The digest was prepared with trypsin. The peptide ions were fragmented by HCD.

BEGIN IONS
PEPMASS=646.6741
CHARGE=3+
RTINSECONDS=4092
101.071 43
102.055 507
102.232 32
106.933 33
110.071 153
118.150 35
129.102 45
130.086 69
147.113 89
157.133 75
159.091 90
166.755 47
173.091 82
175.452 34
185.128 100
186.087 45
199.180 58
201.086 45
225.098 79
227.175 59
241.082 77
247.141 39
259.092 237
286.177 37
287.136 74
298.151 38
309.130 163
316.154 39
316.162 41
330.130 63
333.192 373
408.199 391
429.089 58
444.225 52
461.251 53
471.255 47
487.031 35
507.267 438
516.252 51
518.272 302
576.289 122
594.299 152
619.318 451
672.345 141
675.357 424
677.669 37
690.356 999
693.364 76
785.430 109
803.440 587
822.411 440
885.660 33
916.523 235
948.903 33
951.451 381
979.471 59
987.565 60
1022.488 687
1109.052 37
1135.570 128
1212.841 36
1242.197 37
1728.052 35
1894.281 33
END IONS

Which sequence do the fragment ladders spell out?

Precursor m/z 646.6741, charge 3+, neutral mass 1937.000 Da.

y series, reading in from the C-terminus, initial value water plus a proton (19.018):
y1 147.113: +128.095 = K
y2 333.192: +186.079 = W
y3 461.251: +128.059 = Q
y4 518.272: +57.021 = G
y5 619.318: +101.046 = T
y6 690.356: +71.038 = A
y7 803.440: +113.084 = L/I
y8 916.523: +113.083 = L/I
y9 987.565: +71.042 = A
Subtract the last y ion from the whole peptide (MH+): 950.44 = unidentified residues

The b ions, taken from the N-terminus, build up from a proton (1.007):
b 309.130: +308.123 = unidentified residues
b 408.199: +99.069 = V
b 507.267: +99.068 = V
b 594.299: +87.032 = S
b 693.364: +99.065 = V
b 822.411: +129.047 = E
b 951.451: +129.040 = E
b 1022.488: +71.037 = A
b 1135.570: +113.082 = L/I

That gives [gap 308.123]VVSVEEALLATGQWK; these steps do not settle the rest. L = Leu or Ile.

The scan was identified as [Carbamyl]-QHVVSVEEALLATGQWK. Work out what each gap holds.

308.123: [Carbamyl]-QH, 308.123 by calculation
Whole peptide: calculated 1937.001 Da, measured 1937.000.

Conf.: high
Peak annotations:
ion	m/z
Q immonium	101.071
E immonium	102.055
H immonium	110.071
y(1)-H2O+	129.102
y(1)-NH3+	130.086
y(1)+	147.113
int(AL-CO)	157.133
W immonium	159.091
int(AT)	173.091
int(AL)	185.128
int(GQ)	186.087
int(LL-CO)	199.180
int(EA)	201.086
int(LL)	227.175
int(EE-H2O)	241.082
int(EE)	259.092
int(VVS)	286.177
int(TGQ)	287.136
b(2)+	309.130
y(2)-NH3+	316.162
int(EEA)	330.130
y(2)+	333.192
b(3)+	408.199
y(3)-NH3+	444.225
y(3)+	461.251
b(4)+	507.267
y(4)+	518.272
b(5)-H2O+	576.289
b(5)+	594.299
y(5)+	619.318
y(6)-H2O+	672.345
b(6)-H2O+	675.357
y(6)+	690.356
b(6)+	693.364
y(7)-H2O+	785.430
y(7)+	803.440
b(7)+	822.411
y(8)+	916.523
b(8)+	951.451
y(9)+	987.565
b(9)+	1022.488
b(10)+	1135.570